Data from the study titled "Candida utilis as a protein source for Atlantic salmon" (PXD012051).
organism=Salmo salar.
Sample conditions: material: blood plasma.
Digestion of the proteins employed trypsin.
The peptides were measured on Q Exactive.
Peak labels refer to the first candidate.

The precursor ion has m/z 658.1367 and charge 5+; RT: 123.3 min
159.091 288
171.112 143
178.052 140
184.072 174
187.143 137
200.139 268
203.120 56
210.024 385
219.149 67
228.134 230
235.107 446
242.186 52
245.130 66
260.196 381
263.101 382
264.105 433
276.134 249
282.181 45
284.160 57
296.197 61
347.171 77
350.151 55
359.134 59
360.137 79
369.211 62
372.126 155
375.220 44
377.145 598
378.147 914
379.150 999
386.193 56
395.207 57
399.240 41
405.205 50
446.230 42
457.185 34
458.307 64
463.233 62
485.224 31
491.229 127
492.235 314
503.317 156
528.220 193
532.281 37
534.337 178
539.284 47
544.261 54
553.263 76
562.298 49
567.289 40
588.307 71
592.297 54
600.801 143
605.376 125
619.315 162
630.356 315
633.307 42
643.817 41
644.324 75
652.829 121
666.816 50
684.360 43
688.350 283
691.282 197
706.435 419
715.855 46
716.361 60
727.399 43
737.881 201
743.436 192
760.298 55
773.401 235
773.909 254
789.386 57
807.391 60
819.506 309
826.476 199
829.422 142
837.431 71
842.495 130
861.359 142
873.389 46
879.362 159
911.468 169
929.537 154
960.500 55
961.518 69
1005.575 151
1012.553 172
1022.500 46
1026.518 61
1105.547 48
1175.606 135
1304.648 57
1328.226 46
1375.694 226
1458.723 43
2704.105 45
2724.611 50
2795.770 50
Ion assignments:
260.196: y_2
159.091: immonium W
688.350: y_11(2+)
773.909: y_13(2+) iso1
773.401: y_13(2+)
1375.694: y_11
737.881: y_12(2+)
826.476: y_7
1012.553: y_8
619.315: b_7
503.317: y_4
1175.606: y_9
652.829: y_10(2+)
347.171: FQA internal
553.263: b_12-18(2+)
644.324: y_10-17(2+)
837.431: y_14(2+)
588.307: y_9(2+)
807.391: b_9
789.386: b_9-18
1304.648: y_10
960.500: y_16(2+)
242.186: y_2-18
562.298: b_6
1022.500: b_11
375.220: y_3
684.360: y_17(3+)
643.817: y_10-18(2+)
399.240: b_5
Leading candidate: KVGGGYGSTQSTIMVFQAVAEYWSHVKDLK
Estimated confidence: 0.99
Lower-ranked matches: none close
Modified residues: none; Chemical formula: C149H228N38O44S; Matched intensity: 25%; Bonds covered: 18 of 29; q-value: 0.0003